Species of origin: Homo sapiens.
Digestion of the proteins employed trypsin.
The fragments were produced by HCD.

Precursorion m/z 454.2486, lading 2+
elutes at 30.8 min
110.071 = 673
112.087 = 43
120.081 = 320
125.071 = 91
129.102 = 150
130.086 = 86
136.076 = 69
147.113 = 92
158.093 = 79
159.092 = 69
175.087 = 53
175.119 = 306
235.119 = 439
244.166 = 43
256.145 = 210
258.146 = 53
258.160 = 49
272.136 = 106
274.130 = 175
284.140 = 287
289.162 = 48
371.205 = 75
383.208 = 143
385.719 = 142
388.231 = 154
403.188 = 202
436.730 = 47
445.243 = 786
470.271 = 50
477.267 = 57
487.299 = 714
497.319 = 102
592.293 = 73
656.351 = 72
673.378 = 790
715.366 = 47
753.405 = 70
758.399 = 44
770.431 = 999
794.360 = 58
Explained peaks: 175.119 [y1+ +R] | 289.162 [y2+ +N] | 388.231 [y3+ +V] | 487.299 [y4+ +V] | 673.378 [y5+ +W] | 770.431 [y6+ +P] | 385.719 [y6++] | 235.119 [b2+ +HP] | 158.093 [y1-NH3+] | 272.136 [y2-NH3+] | 371.205 [y3-NH3+] | 470.271 [y4-NH3+] | 656.351 [y5-NH3+] | 753.405 [y6-NH3+] | 403.188 [b3-H2O+] | 715.366 [b6-H2O+] | 445.243 [precursor-H2O++] | 256.145 [internal PW-CO] | 284.140 [internal PW] | 383.208 [internal PWV] | 110.071 [imm. H] | 112.087 [imm. R-NH3] | 159.092 [imm. W]
Call: HPWVVNR, probability 99%
Modified residues: none
Elemental formula: C42H62N14O9
Calculated monoisotopic mass: 906.4824 Da
Mass error: +0.3 ppm
Matched intensity: 81%
Bond coverage: 6 of 6
Source protein: Ribosomal protein S6 kinase alpha-2 (RPS6KA2, Q15349)
Location: 669-675
Organism: Homo sapiens
Measured neutral mass: 906.483 Da